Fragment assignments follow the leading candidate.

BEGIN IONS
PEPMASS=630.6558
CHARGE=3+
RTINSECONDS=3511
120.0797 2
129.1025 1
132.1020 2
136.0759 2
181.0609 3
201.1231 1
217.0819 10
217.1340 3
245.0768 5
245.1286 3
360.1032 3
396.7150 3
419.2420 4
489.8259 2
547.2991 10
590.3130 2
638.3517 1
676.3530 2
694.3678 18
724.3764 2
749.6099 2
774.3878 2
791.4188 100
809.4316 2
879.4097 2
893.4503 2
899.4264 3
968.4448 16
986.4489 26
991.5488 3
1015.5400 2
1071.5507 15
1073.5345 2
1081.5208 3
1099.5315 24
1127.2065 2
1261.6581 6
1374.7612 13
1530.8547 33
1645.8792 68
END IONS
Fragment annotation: 419.2420 (y3 +FRP) | 547.2991 (y4 +Q) | 694.3678 (y5 +F) | 791.4188 (y6 +P) | 638.3517 (y11^2) | 1374.7612 (y12 +V) | 1530.8547 (y14 +GV) | 1645.8792 (y15 +D) | 245.0768 (b2 +DE) | 360.1032 (b3 +D) | 899.4264 (b9) | 986.4489 (b10 +S) | 1099.5315 (b11 +I) | 774.3878 (y6-NH3) | 968.4448 (b10-H2O) | 1081.5208 (b11-H2O) | 217.0819 (a2) | 201.1231 (int SI) | 217.1340 (int PF-CO) | 245.1286 (int PF) | 676.3530 (int PFQFR) | 120.0797 (immonium F)
Proposed peptide: DEDGVVRGASIPFQFRP (0.99)
Modified residues: none
Elemental formula: C84H128N24O26
Theoretical neutral mass: 1888.9432 Da
Mass error: +1.3 ppm
Backbone bonds with an ion: 10 of 16
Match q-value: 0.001

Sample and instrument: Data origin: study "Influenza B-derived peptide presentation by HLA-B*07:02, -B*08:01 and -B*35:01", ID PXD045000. Sample from Homo sapiens. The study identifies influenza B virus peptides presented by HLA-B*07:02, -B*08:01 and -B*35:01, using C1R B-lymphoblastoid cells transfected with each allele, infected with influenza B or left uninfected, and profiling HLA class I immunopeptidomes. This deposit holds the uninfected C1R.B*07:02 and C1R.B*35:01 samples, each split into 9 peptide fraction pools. The sample: strain: C1R.B*07:02; material: B-lymphoblastoid cells; genotype: transfected with HLA-B*07:02; treatment: uninfected; extract: HLA class I peptides immunopurified with W6/32 antibody; fraction: pool 5. These peptides were analyzed without prior protease digestion. Mass spectrometer: Q Exactive.